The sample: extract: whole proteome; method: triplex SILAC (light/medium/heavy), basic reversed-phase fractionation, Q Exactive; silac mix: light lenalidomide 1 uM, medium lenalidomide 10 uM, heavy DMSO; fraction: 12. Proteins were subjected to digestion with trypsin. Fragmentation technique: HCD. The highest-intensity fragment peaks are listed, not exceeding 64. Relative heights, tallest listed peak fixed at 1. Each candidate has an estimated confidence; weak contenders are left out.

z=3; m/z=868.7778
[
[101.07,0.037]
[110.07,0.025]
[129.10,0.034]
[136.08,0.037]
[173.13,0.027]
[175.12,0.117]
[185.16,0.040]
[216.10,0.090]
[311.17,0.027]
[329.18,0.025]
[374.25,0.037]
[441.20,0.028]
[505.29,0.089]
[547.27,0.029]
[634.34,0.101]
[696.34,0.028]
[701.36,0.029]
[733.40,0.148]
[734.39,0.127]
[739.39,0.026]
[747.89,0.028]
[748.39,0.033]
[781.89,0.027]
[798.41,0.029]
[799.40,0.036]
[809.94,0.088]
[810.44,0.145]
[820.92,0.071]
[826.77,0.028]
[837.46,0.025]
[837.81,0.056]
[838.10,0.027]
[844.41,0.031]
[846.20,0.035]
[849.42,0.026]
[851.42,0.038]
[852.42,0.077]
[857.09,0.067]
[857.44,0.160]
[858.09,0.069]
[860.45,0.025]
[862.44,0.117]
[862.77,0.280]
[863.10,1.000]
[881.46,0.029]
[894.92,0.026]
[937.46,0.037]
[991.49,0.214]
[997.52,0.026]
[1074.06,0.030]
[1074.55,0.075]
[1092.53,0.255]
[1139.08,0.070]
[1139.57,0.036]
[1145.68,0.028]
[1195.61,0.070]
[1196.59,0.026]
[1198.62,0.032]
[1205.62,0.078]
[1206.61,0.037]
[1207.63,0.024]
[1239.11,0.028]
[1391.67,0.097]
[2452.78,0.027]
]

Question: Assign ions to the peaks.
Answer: 101.07 (a1); 175.12 (y1); 216.10 (b2); 311.17 (b3-18); 329.18 (b3); 374.25 (y3); 441.20 (b4-17); 505.29 (y4); 634.34 (y5); 696.34 (y12^2); 733.40 (y6); 747.89 (b13-18^2); 748.39 (b13-17^2); 798.41 (b14-18^2); 862.44 (y7); 862.77 (parent-18^3); 863.10 (parent-17^3); 881.46 (y15^2); 991.49 (y8); 1074.06 (y18^2); 1092.53 (y9); 1196.59 (b10-17); 1205.62 (y10); 1206.61 (b21-18^2); 1391.67 (y12)

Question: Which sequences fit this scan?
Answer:
* QSLEEQKKLEGELTEEVEMAKR [firm, 99%]

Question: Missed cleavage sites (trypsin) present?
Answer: 3 left uncut: after K7, K8 and K21.

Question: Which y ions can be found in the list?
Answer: y1, y3, y4, y5, y6, y7, y8, y9, y10, y12, y15 and y18.

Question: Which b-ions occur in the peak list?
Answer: b2 and b3.

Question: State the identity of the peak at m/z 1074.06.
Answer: At m/z 1074.06: y18^2, corresponding to the last 18 residues (EQKKLEGELTEEVEMAKR), charge 2+.